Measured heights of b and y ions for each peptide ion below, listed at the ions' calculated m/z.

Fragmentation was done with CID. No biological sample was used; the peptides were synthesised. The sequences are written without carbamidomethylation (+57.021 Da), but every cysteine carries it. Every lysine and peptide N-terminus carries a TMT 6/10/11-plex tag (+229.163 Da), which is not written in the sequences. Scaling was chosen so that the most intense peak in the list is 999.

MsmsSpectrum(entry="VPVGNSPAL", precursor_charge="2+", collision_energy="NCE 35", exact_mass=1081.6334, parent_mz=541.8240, mass_to_charge=[203.14, 300.19, 329.24, 387.22, 426.29, 501.27, 525.36, 558.29, 582.38, 696.42, 754.41, 783.46, 951.55], height=[20, 669, 370, 160, 10, 30, 270, 180, 20, 210, 390, 999, 100], label=["y2", "y3", "b1", "y4", "b2", "y5", "b3", "y6", "b4", "b5", "y8", "b6", "b8"])

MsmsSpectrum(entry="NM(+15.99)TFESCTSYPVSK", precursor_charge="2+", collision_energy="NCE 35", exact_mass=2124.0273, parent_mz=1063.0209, mass_to_charge=[344.21, 376.28, 463.31, 491.25, 562.38, 592.30, 659.43, 739.36, 822.49, 868.41, 891.42, 909.52, 955.44, 1010.57, 1115.47, 1170.60, 1216.52, 1257.63, 1303.55, 1386.68, 1466.61, 1533.75, 1634.79, 1662.73, 1749.77], height=[50, 110, 190, 20, 40, 30, 999, 50, 210, 140, 80, 170, 70, 120, 40, 100, 70, 330, 80, 110, 190, 70, 60, 120, 20], label=["b1", "y1", "y2", "b2", "y3", "b3", "y4", "b4", "y5", "b5", "y13(2+)", "y6", "b6", "y7", "b7", "y8", "b8", "y9", "b9", "y10", "b10", "y11", "y12", "b12", "b13"])

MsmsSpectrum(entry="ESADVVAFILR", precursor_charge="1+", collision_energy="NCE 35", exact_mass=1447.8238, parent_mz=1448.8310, mass_to_charge=[446.24, 517.28, 548.36, 619.39, 632.31, 718.46, 731.38, 817.53, 830.45, 901.48, 932.56, 1003.59, 1048.55, 1090.63, 1161.64, 1274.72], height=[10, 20, 30, 30, 380, 40, 250, 999, 350, 430, 60, 30, 569, 519, 480, 320], label=["b2", "b3", "y4", "y5", "b4", "y6", "b5", "y7", "b6", "b7", "y8", "y9", "b8", "y10", "b9", "b10"])

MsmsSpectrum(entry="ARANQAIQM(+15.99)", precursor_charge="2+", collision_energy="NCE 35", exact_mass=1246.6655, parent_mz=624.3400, mass_to_charge=[294.11, 301.21, 385.73, 407.20, 421.25, 457.31, 478.23, 528.35, 541.82, 606.29, 642.39, 770.45, 841.48, 954.57, 1082.63], height=[60, 10, 20, 60, 90, 30, 240, 190, 999, 280, 20, 40, 90, 350, 130], label=["y2", "b1", "b5(2+)", "y3", "b6(2+)", "b2", "y4", "b3", "b8(2+)", "y5", "b4", "b5", "b6", "b7", "b8"])

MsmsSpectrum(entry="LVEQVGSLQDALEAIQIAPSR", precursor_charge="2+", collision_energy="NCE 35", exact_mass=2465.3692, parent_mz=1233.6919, mass_to_charge=[343.25, 359.20, 430.24, 442.32, 543.32, 571.37, 671.38, 699.42, 784.47, 798.49, 855.50, 942.55, 984.55, 1055.63, 1097.63, 1168.67, 1183.69, 1283.70, 1298.72, 1369.75, 1411.75, 1482.84, 1524.84, 1611.88, 1668.89, 1682.92, 1767.96, 1796.00, 1896.02, 1924.06], height=[20, 50, 120, 150, 100, 310, 270, 529, 100, 400, 549, 200, 180, 130, 130, 999, 170, 210, 549, 120, 220, 130, 160, 320, 679, 110, 210, 140, 90, 60], label=["b1", "y3", "y4", "b2", "y5", "b3", "y6", "b4", "y7", "b5", "y8", "b7", "y9", "b8", "y10", "y11", "b9", "y12", "b10", "b11", "y13", "b12", "y14", "b13", "y16", "b14", "y17", "b15", "y18", "b16"])

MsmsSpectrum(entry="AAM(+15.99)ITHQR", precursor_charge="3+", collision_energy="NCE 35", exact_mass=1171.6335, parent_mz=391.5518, mass_to_charge=[175.12, 220.62, 271.15, 303.18, 327.69, 372.24, 435.74, 440.24, 499.77, 519.28, 541.28, 632.36, 654.37, 733.41], height=[294, 176, 294, 353, 118, 411, 118, 999, 118, 470, 588, 176, 118, 59], label=["y1", "y3(2+)", "y4(2+)", "y2", "y5(2+)", "b2", "b6(2+)", "y3", "b7(2+)", "b3", "y4", "b4", "y5", "b5"])

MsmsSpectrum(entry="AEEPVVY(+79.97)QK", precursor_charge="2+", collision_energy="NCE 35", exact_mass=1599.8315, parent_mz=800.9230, mass_to_charge=[301.21, 376.28, 430.25, 504.33, 559.29, 656.35, 747.36, 755.41, 846.43, 854.48, 945.50, 1042.55, 1097.51, 1171.60, 1225.57, 1300.64], height=[90, 100, 300, 50, 729, 60, 230, 270, 220, 190, 70, 999, 70, 20, 100, 10], label=["b1", "y1", "b2", "y2", "b3", "b4", "y3", "b5", "y4", "b6", "y5", "y6", "b7", "y7", "b8", "y8"])

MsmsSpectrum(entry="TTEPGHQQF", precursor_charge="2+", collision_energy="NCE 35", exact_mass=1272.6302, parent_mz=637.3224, mass_to_charge=[280.13, 294.14, 308.65, 331.22, 357.17, 422.20, 426.72, 432.27, 472.22, 490.75, 554.78, 559.26, 561.31, 616.28, 658.36, 713.34, 715.38, 852.44, 943.43, 980.50], height=[20, 40, 20, 20, 10, 40, 150, 30, 210, 609, 999, 210, 460, 220, 40, 280, 100, 280, 10, 140], label=["y4(2+)", "y2", "y5(2+)", "b1", "y6(2+)", "y3", "b6(2+)", "b2", "y8(2+)", "b7(2+)", "b8(2+)", "y4", "b3", "y5", "b4", "y6", "b5", "b6", "y8", "b7"])